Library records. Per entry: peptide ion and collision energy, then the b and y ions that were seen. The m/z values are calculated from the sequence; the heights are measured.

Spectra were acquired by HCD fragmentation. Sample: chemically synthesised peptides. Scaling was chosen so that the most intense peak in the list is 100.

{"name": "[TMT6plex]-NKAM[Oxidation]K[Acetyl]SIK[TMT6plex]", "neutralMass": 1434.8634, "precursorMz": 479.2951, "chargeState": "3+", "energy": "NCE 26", "mass": [236.658, 272.176, 345.694, 373.752, 376.276, 430.747, 447.270, 472.308, 474.263, 482.789, 489.360, 530.805, 543.345, 576.392, 690.381, 746.497, 893.533], "int": [2, 12, 21, 23, 100, 48, 32, 58, 31, 17, 65, 8, 39, 97, 20, 45, 3], "ann": ["b2 2+", "b3 2+", "b4 2+", "y4 2+", "y1", "b5 2+", "y5 2+", "b2", "b6 2+", "y6 2+", "y2", "b7 2+", "b3", "y3", "b4", "y4", "y5"]}

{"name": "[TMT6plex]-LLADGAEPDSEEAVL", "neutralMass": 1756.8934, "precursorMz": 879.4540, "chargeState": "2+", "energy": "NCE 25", "mass": [231.170, 343.254, 456.338, 527.375, 642.402, 699.424, 770.461, 859.404, 899.504, 1111.583, 1198.615, 1327.658, 1456.700, 1527.738], "int": [4, 2, 3, 4, 5, 2, 12, 3, 100, 6, 5, 4, 2, 4], "ann": ["y2", "b1", "b2", "b3", "b4", "b5", "b6", "y8", "b7", "b9", "b10", "b11", "b12", "b13"]}

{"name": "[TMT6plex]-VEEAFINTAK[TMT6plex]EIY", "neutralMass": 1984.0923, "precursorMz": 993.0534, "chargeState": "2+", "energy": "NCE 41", "mass": [329.239, 458.281, 587.324, 658.361, 781.466, 805.429, 845.974, 852.503, 918.513, 953.551, 1032.556, 1067.593, 1133.604, 1180.677, 1204.641, 1327.746], "int": [68, 77, 100, 99, 33, 85, 14, 14, 32, 6, 20, 9, 6, 3, 4, 3], "ann": ["b1", "b2", "b3", "b4", "y4", "b5", "b11 2+", "y5", "b6", "y6", "b7", "y7", "b8", "y8", "b9", "y9"]}

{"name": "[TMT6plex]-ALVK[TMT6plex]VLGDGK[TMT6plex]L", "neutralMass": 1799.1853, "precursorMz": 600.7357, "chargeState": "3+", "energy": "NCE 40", "mass": [301.207, 414.291, 435.812, 485.347, 513.360, 541.889, 546.381, 570.399, 627.913, 644.424, 661.408, 693.958, 718.430, 750.500, 831.514, 930.582, 969.686], "int": [54, 48, 56, 46, 30, 27, 100, 8, 70, 11, 11, 17, 63, 22, 43, 25, 6], "ann": ["b1", "b2", "b4 2+", "b5 2+", "b3", "b6 2+", "y3", "b7 2+", "b8 2+", "y8 2+", "y4", "y9 2+", "y5", "y10 2+", "y6", "y7", "b5"]}

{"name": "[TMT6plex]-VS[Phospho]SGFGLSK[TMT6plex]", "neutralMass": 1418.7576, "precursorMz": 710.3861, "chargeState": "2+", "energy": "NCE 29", "mass": [329.239, 376.276, 463.308, 496.237, 576.392, 583.269, 633.413, 640.290, 780.482, 787.359, 837.503, 844.380, 924.535, 957.464, 1044.496, 1091.534], "int": [83, 56, 57, 39, 21, 10, 59, 11, 24, 27, 37, 8, 100, 18, 4, 13], "ann": ["b1", "y1", "y2", "b2", "y3", "b3", "y4", "b4", "y5", "b5", "y6", "b6", "y7", "b7", "b8", "y8"]}

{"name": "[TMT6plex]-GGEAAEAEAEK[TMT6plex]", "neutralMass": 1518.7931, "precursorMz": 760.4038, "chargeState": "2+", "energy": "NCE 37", "mass": [287.192, 344.213, 376.276, 473.256, 505.318, 544.293, 576.355, 615.330, 705.398, 744.373, 776.435, 815.410, 905.478, 944.452, 976.515, 1015.489, 1047.552, 1144.532, 1176.595, 1233.616], "int": [23, 18, 100, 85, 42, 62, 78, 60, 34, 98, 64, 52, 34, 79, 33, 38, 32, 42, 6, 11], "ann": ["b1", "b2", "y1", "b3", "y2", "b4", "y3", "b5", "y4", "b6", "y5", "b7", "y6", "b8", "y7", "b9", "y8", "b10", "y9", "y10"]}

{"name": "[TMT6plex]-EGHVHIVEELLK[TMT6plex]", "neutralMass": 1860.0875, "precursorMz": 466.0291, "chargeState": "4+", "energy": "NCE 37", "mass": [245.184, 277.150, 326.684, 376.276, 395.214, 416.234, 451.756, 489.360, 501.290, 553.293, 565.811, 602.444, 630.333, 652.362, 686.875, 789.421, 902.505], "int": [3, 2, 2, 100, 99, 1, 43, 58, 22, 16, 32, 4, 25, 35, 2, 9, 2], "ann": ["y2 2+", "b3 2+", "b4 2+", "y1", "b5 2+", "b2", "b6 2+", "y2", "b7 2+", "b3", "b8 2+", "y3", "b9 2+", "b4", "b10 2+", "b5", "b6"]}

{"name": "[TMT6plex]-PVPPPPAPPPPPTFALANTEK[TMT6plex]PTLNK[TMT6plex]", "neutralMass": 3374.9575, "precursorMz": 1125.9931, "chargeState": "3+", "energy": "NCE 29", "mass": [376.276, 426.291, 490.319, 523.344, 579.884, 751.951, 787.469, 801.503, 885.540, 982.592, 1100.641, 1149.167, 1158.761, 1197.693, 1246.220, 1281.738, 1287.804, 1288.238, 1378.791, 1388.851, 1427.318, 1475.844, 1502.894, 1573.931], "int": [14, 100, 5, 9, 8, 4, 4, 25, 40, 5, 8, 34, 5, 23, 62, 5, 4, 9, 37, 5, 25, 67, 5, 6], "ann": ["y1", "b2", "y2", "b3", "y6 2+", "y9 2+", "y10 2+", "y5", "b7", "b8", "y16 2+", "y17 2+", "y6", "y18 2+", "y19 2+", "y20 2+", "y7", "b21 2+", "y22 2+", "y8", "y23 2+", "y24 2+", "y9", "y10"]}